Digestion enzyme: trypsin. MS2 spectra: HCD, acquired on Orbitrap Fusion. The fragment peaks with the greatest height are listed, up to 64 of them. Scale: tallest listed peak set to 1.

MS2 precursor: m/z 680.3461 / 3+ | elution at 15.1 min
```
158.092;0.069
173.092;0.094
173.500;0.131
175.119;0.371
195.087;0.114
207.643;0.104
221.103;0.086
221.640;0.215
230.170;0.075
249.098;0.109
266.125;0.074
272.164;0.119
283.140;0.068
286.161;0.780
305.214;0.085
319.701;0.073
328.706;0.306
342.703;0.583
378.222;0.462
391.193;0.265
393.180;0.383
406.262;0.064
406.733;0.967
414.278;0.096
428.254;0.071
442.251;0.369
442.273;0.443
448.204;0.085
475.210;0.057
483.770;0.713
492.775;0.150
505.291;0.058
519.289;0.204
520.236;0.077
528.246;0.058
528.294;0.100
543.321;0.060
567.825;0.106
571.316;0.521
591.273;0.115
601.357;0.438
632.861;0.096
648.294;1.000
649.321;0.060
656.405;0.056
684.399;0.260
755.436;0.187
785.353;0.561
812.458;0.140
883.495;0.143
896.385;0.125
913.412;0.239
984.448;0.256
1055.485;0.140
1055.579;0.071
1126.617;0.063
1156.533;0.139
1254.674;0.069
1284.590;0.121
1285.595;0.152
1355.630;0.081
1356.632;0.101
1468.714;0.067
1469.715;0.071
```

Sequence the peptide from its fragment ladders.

In neutral form, the 3+ precursor at m/z 680.3461 has a mass of 2038.016 Da.

y series, C-terminal end first, starting from the mass of water plus a proton (19.018):
y1 175.119: +156.101 = R
y3 391.193: +216.074 = a gap that fits D + T, or E + S (order open)
y4 520.236: +129.043 = E
y5 591.273: +71.037 = A
y6 648.294: +57.021 = G
y7 785.353: +137.059 = H
y8 913.412: +128.059 = Q
y9 984.448: +71.036 = A
y10 1055.485: +71.037 = A
y11 1156.533: +101.048 = T
y(n) 1284.590: +128.057 = a gap that fits Q, or A + G (order open)
y(n) 1355.630: +71.040 = A
y(n) 1468.714: +113.084 = L/I
From the last y ion to the whole peptide (MH+): 570.31 = a gap that fits E + H, after taking off the terminal +304.21 (order open)

Reading from the N-terminal end, the b series starts at a proton (1.007):
b1 442.273: +441.266 = H with the terminal +304.21
b2 571.316: +129.043 = E
b3 684.399: +113.083 = L/I
b4 755.436: +71.037 = A
b5 812.458: +57.022 = G
b6 883.495: +71.037 = A
b8 1055.579: +172.084 = a gap that fits A + T (order open)
b9 1126.617: +71.038 = A
b10 1254.674: +128.057 = Q

These steps get as far as (tmtpro)-HELAGATAAQHGAE[216.074 Da]R, leaving the gaps open. L is written for L/I.

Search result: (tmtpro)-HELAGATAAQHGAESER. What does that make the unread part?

216.074 Da is SE, whose residues add up to 216.075.
Calculated mass 2038.015 Da; observed 2038.016 Da.

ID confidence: confident, 99%
Peak assignments:
m/z 158.092: y1-NH3
m/z 173.092: internal AT
m/z 175.119: y1
m/z 195.087: internal HG
m/z 221.640: b1++
m/z 266.125: internal QH
m/z 286.161: b2++
m/z 305.214: cleaved tag
m/z 342.703: b3++
m/z 378.222: b4++
m/z 391.193: y3
m/z 393.180: y7++
m/z 406.733: b5++
m/z 414.278: a1
m/z 442.251: b6++
m/z 442.273: b1
m/z 448.204: y8-H2O++
m/z 483.770: b7-H2O++
m/z 492.775: b7++
m/z 519.289: b8-H2O++
m/z 520.236: y4
m/z 528.246: y10++
m/z 528.294: b8++
m/z 543.321: a2
m/z 571.316: b2
m/z 591.273: y5
m/z 648.294: y6
m/z 656.405: a3
m/z 684.399: b3
m/z 755.436: b4
m/z 785.353: y7
m/z 812.458: b5
m/z 883.495: b6
m/z 896.385: y8-NH3
m/z 913.412: y8
m/z 984.448: y9
m/z 1055.485: y10
m/z 1055.579: b8
m/z 1126.617: b9
m/z 1156.533: y11
m/z 1254.674: b10
m/z 1284.590: y13
m/z 1285.595: y13 iso1
m/z 1355.630: y14
m/z 1356.632: y14 iso1
m/z 1468.714: y15
m/z 1469.715: y15 iso1